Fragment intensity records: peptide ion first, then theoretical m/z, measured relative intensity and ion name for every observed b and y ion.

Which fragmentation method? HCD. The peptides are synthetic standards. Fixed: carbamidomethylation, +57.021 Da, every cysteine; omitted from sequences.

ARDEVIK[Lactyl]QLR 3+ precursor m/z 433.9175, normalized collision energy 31
616.378	100 (y4),
571.283	93 (b5),
472.215	90 (b4),
416.262	61 (y3),
175.119	43 (y1),
729.462	32 (y5),
288.203	17 (y2),
684.367	14 (b6),
365.235	8 (y5^2),
343.172	5 (b3),
308.692	5 (y4^2),
884.484	5 (b7),
236.611	3 (b4^2),
286.145	2 (b5^2),
563.317	2 (b9^2),
208.634	1 (y3^2),
506.775	1 (b8^2),
828.530	1 (y6),
1012.542	1 (b8)

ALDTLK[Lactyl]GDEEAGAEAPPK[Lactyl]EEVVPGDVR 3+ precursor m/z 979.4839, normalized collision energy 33
697.370	100 (y12^2),
274.187	84 (y2),
543.289	58 (y5),
1393.732	44 (y12),
1296.679	23 (y11),
175.119	20 (y1),
999.511	17 (y9),
642.357	17 (y6),
870.468	14 (y8),
714.403	11 (b6),
741.425	10 (y7),
648.843	10 (y11^2),
1144.537	9 (b10),
514.287	5 (b5),
401.203	5 (b4),
195.111	4 (y3^2),
185.128	3 (b2)

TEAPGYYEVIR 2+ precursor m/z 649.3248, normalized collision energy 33
996.515	100 (y8),
231.098	87 (b2),
899.462	54 (y7),
498.761	52 (y8^2),
1067.552	31 (y9),
679.377	28 (y5),
175.119	20 (y1),
842.441	18 (y6),
302.135	13 (b3),
516.314	12 (y4),
387.271	9 (y3),
288.203	7 (y2),
534.280	4 (y9^2)

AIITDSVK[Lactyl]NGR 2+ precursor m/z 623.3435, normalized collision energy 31
948.474	100 (y8),
185.128	76 (b2),
847.427	51 (y7),
1061.559	48 (y9),
732.400	39 (y6),
175.119	39 (y1),
546.299	38 (y4),
346.183	20 (y3),
601.319	13 (b6),
645.368	12 (y5),
298.213	10 (b3),
232.140	7 (y2),
399.260	6 (b4),
700.388	3 (b7),
366.704	3 (y6^2),
1174.643	2 (y10),
474.741	1 (y8^2),
536.288	1 (b10^2),
450.755	1 (b8^2),
587.825	1 (y10^2),
900.504	1 (b8)